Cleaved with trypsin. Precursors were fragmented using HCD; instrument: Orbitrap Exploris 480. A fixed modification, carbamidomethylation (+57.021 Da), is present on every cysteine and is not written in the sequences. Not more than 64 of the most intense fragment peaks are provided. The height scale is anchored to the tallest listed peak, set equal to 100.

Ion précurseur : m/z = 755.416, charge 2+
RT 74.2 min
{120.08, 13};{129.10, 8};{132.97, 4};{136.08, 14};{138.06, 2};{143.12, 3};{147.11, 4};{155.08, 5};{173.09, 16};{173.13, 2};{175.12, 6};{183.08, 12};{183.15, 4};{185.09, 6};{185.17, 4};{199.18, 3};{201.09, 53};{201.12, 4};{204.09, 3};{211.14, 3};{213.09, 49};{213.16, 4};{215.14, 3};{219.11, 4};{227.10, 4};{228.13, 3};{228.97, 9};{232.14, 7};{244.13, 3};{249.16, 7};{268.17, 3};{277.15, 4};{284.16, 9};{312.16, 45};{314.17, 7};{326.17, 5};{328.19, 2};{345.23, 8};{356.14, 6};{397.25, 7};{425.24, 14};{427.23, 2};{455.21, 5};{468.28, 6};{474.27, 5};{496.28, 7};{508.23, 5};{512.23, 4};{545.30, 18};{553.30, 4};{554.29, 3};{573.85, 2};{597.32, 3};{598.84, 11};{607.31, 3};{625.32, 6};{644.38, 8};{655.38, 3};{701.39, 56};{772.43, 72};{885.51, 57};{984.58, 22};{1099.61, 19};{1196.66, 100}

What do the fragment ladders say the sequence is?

Precursor m/z = 755.416, charge = 2+, neutral mass = 1508.817 Da.

In the y series, reading runs from the C-terminus and begins at water plus a proton (19.018):
y1 175.12: +156.10 = R
y2 232.14: +57.02 = G
y3 345.23: +113.09 = L/I
y4 474.27: +129.04 = E
y5 545.30: +71.03 = A
y6 644.38: +99.08 = V
y7 701.39: +57.01 = G
y8 772.43: +71.04 = A
y9 885.51: +113.08 = L/I
y10 984.58: +99.07 = V
y11 1099.61: +115.03 = D
y12 1196.66: +97.05 = P
Interval from the last y ion to the full peptide (MH+): 313.16 = a stretch of undetermined residues

b-ion ladder, read starting at the N-terminus, from a single proton (1.007):
b2 201.09: +200.08 = perhaps A + E (order unknown)
b3 314.17: +113.08 = L/I
b? 625.32: +311.15 = a stretch of undetermined residues

Combined: [200.08 Da]LPDVLAGVAELGR. These steps give only the mass of each gap. Read L as L or I.

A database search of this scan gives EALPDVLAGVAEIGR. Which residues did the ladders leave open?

200.08 = EA (calculated 200.080)
Total: 1508.820 Da calculated, 1508.817 Da from the precursor.

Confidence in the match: 0.99
Matched peaks: 175.12 -> y1; 232.14 -> y2; 345.23 -> y3; 474.27 -> y4; 545.30 -> y5; 644.38 -> y6; 701.39 -> y7; 772.43 -> y8; 885.51 -> y9; 984.58 -> y10; 1099.61 -> y11; 1196.66 -> y12; 598.84 -> y12^2+; 655.38 -> y13^2+; 201.09 -> b2; 314.17 -> b3; 625.32 -> b6; 328.19 -> y3-17; 183.08 -> b2-18; 508.23 -> b5-18; 607.31 -> b6-18; 173.09 -> a2; 597.32 -> a6; 183.15 -> int(LP-28); 185.09 -> int(PD-28); 185.17 -> int(VL-28); 211.14 -> int(LP); 213.09 -> int(PD); 213.16 -> int(VL); 228.13 -> int(AGV); 312.16 -> int(PDV); 326.17 -> int(LPD); 425.24 -> int(LPDV); 496.28 -> int(PDVLA); 553.30 -> int(PDVLAG)